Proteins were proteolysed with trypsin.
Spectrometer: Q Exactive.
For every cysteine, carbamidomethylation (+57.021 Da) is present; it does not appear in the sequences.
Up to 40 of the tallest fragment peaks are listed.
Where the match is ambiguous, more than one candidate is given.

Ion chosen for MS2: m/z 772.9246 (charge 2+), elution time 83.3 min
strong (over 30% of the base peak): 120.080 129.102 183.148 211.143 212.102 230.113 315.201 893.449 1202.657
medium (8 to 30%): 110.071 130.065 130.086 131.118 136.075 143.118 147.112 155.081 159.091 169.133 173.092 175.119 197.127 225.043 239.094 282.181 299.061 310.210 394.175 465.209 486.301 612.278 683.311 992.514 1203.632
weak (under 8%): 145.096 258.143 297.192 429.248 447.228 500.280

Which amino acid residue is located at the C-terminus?
K = lysine.

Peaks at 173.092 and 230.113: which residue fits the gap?
They sit 57.021 apart, and that matches glycine (G) (residue mass 57.021).

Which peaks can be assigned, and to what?
120.08 [immonium F], 129.10 [y1-H2O], 130.09 [y1-NH3], 145.10 [a2], 147.11 [y1], 155.08 [b2-H2O], 169.13 [int. VP-CO], 173.09 [b2], 183.15 [int. LP-CO], 197.13 [int. VP], 211.14 [int. LP], 212.10 [b3-H2O], 230.11 [b3], 282.18 [int. PLA], 310.21 [int. PIV], 394.18 [y3], 429.25 [int. PLAF], 447.23 [y8++], 465.21 [y4], 612.28 [y5], 683.31 [y6], 893.45 [y8], 992.51 [y9], 1202.66 [y11]

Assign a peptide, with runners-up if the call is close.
{"ATGLPIVPLAFACSK": "very strong, 99%"}

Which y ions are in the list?
y1, y3, y4, y5, y6, y8, y9 and y11.